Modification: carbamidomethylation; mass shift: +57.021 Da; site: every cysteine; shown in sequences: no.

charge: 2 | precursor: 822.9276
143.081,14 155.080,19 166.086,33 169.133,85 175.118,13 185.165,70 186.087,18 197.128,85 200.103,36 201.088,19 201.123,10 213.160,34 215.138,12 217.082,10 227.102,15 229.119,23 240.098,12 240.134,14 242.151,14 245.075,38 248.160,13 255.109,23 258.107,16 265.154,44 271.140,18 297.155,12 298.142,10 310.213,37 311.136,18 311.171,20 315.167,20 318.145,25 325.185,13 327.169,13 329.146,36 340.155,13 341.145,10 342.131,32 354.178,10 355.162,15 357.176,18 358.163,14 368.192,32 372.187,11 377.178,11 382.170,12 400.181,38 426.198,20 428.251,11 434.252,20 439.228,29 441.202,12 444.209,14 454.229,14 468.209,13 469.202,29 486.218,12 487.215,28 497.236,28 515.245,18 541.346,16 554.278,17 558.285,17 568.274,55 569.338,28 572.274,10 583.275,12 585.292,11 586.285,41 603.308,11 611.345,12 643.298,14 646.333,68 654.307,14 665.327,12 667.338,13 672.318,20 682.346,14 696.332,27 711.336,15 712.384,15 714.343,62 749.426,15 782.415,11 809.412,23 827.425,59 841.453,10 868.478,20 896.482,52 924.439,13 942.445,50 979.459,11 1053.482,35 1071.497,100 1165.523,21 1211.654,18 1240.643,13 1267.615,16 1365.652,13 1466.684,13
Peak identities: 166.086 (y1+), 265.154 (y2+), 143.081 (b2+), 200.103 (b3+), 271.140 (b4+), 400.181 (b5+), 487.215 (b6+), 586.285 (b7+), 714.343 (b8+), 827.425 (b9+), 942.445 (b10+), 1071.497 (b11+), 1267.615 (b13+), 382.170 (b5-H2O+), 469.202 (b6-H2O+), 568.274 (b7-H2O+), 696.332 (b8-H2O+), 809.412 (b9-H2O+), 924.439 (b10-H2O+), 1053.482 (b11-H2O+), 372.187 (a5+), 558.285 (a7+), 240.098 (internal GAE-H2O), 258.107 (internal GAE), 297.155 (internal SVQ-H2O), 310.213 (internal PVL), 315.167 (internal SVQ), 329.146 (internal AGAE), 342.131 (internal DEP), 357.176 (internal QID), 358.163 (internal IDE), 428.251 (internal SVQI), 444.209 (internal ESVQ), 486.218 (internal QIDE)
Proposed peptides: {"AAGAESVQIDEPVLVF": 0.99}
PTMs: none
Formula: C74H117N17O25
Theoretical neutral mass: 1643.8407 Da
Matched intensity: 42%
Backbone bonds with an ion: 13 of 15
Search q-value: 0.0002
Neutral mass: 1643.841 Da
Stretches of unproven order: P12-V13

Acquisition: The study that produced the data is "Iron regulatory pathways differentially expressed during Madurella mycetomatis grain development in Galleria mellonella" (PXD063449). Taxon: Madurella mycetomatis. The proteins had been digested by trypsin. Which instrument and fragmentation? Q Exactive and HCD.